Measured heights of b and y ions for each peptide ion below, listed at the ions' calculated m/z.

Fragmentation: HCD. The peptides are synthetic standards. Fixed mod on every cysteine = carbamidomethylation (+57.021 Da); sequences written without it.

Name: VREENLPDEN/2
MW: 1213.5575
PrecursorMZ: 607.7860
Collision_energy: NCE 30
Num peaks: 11
133.061 25 y1
262.103 4 y2
377.130 3 y3
474.183 41 y4
514.262 4 b4
541.759 2 b9++
587.267 4 y5
628.305 18 b5
741.389 100 b6
953.469 18 b8
1082.511 15 b9

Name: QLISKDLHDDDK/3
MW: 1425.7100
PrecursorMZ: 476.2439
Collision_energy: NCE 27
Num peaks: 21
147.113 29 y1
242.150 16 b2
262.140 100 y2
315.130 28 y5++
355.234 4 b3
371.672 90 y6++
377.167 11 y3
429.185 9 y7++
492.194 32 y4
493.233 19 y8++
536.749 95 y9++
583.296 8 b10++
593.291 84 y10++
629.253 23 y5
640.810 16 b11++
649.833 16 y11++
685.388 5 b6
742.337 7 y6
857.364 17 y7
985.458 3 y8
1072.491 4 y9

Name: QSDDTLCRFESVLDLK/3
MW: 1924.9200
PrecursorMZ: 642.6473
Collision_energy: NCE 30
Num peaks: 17
147.113 36 y1
216.098 7 b2
260.197 100 y2
375.224 9 y3
488.308 14 y4
553.814 24 y9++
587.376 8 y5
633.829 80 y10++
674.408 31 y6
690.371 66 y11++
740.895 50 y12++
798.409 28 y13++
803.451 9 y7
855.922 42 y14++
890.415 7 b15++
899.438 30 y15++
950.519 7 y8

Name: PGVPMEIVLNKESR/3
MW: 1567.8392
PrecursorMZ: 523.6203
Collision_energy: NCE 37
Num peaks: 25
155.081 100 b2
175.119 13 y1
254.150 21 b3
262.151 23 y2
317.169 3 y5++
351.203 6 b4
373.711 6 y6++
391.194 13 y3
423.246 5 y7++
479.788 2 y8++
482.243 3 b5
519.289 15 y4
544.309 7 y9++
609.829 10 y10++
611.286 23 b6
633.331 46 y5
658.356 28 y11++
724.370 12 b7
736.401 6 y13++
746.416 62 y6
823.438 2 b8
845.484 58 y7
958.568 27 y8
1087.611 29 y9
1218.651 13 y10

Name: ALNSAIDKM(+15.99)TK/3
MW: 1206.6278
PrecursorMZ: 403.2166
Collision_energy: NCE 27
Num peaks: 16
147.113 3 y1
185.128 16 b2
248.160 2 y2
319.663 1 y5++
376.205 5 y6++
386.203 2 b4
395.196 4 y3
411.723 10 y7++
455.239 26 y8++
512.261 100 y9++
523.291 10 y4
568.803 29 y10++
638.318 19 y5
751.402 18 y6
822.439 15 y7
909.471 6 y8

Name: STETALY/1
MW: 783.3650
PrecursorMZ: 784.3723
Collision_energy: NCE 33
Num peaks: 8
182.081 29 y1
189.087 76 b2
295.165 74 y2
318.130 55 b3
366.202 5 y3
419.177 84 b4
490.214 100 b5
603.298 24 b6

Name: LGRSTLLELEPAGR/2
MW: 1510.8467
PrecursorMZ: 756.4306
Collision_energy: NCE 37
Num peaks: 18
171.113 3 b2
175.119 36 y1
327.214 21 b3
400.230 100 y4
414.246 4 b4
529.273 4 y5
628.378 5 b6
642.357 33 y6
699.889 3 y13++
741.462 12 b7
771.400 24 y7
870.504 41 b8
884.484 29 y8
983.588 10 b9
997.568 13 y9
1098.615 12 y10
1112.631 51 b10
1185.647 32 y11

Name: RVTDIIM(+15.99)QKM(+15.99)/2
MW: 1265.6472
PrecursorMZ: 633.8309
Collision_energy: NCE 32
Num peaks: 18
166.053 21 y1
256.177 3 b2
294.148 34 y2
349.713 6 b6++
357.224 4 b3
422.207 7 y3
423.231 11 b7++
472.251 59 b4
506.246 2 y8++
551.308 3 b9++
569.242 9 y4
585.336 61 b5
698.420 100 b6
795.410 4 y6
845.455 51 b7
973.514 38 b8
1011.485 1 y8
1101.609 7 b9

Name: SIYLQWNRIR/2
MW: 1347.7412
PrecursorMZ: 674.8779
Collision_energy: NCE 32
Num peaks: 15
175.119 93 y1
201.123 70 b2
288.203 21 y2
364.187 100 b3
477.271 19 b4
493.288 12 y7++
558.347 10 y4
574.820 55 y8++
631.362 16 y9++
744.426 21 y5
872.485 26 y6
985.569 11 y7
1061.553 37 b8
1148.632 16 y8
1174.637 32 b9

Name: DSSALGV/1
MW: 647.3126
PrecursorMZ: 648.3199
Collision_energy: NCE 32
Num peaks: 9
118.086 4 y1
175.108 16 y2
203.066 29 b2
288.192 31 y3
290.098 36 b3
359.229 4 y4
361.135 100 b4
474.219 20 b5
531.241 9 b6